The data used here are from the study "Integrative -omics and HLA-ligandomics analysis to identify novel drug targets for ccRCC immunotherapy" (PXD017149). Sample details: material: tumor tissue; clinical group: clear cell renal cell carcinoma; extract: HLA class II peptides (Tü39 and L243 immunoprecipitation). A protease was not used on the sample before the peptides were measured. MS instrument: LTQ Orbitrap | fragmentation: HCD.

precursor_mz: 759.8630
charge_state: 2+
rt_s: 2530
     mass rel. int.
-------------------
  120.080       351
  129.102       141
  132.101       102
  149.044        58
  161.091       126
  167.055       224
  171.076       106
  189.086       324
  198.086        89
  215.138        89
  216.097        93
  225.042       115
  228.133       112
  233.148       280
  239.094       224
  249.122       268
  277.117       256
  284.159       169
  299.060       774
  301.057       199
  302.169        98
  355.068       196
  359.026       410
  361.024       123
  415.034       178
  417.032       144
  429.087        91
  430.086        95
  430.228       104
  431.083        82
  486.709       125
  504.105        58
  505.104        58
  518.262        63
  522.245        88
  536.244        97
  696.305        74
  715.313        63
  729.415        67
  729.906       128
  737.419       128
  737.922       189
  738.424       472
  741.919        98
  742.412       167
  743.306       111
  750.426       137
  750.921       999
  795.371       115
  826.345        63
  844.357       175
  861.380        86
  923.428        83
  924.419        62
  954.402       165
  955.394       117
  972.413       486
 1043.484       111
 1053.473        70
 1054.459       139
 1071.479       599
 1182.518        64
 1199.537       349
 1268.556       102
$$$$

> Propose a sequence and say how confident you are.
FENTNHTQVQSTL - secure

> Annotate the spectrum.
  132.101 y1
  233.148 y2
  277.117 b2
  743.306 b6
  844.357 b7
  972.413 b8
  486.709 b8^2+
  1071.479 b9
  536.244 b9^2+
  1199.537 b10
  215.138 y2-H2O
  302.169 y3-H2O
  430.228 y4-H2O
  826.345 b7-H2O
  954.402 b8-H2O
  955.394 b8-NH3
  1053.473 b9-H2O
  1054.459 b9-NH3
  1182.518 b10-NH3
  1268.556 b11-H2O
  249.122 a2
  715.313 a6
  1043.484 a9
  120.080 imm(F)

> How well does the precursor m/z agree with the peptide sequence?
The error is +0.3 ppm, given a calculated m/z of 759.8628.

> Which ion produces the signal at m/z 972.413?
m/z 972.413 is due to b8, that is, the first 8 residues (FENTNHTQ), charge 1+.

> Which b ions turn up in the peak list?
b2, b6, b7, b8, b9 and b10.

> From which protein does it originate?
Calponin-1 (CNN1, P51911), residues 112 to 124.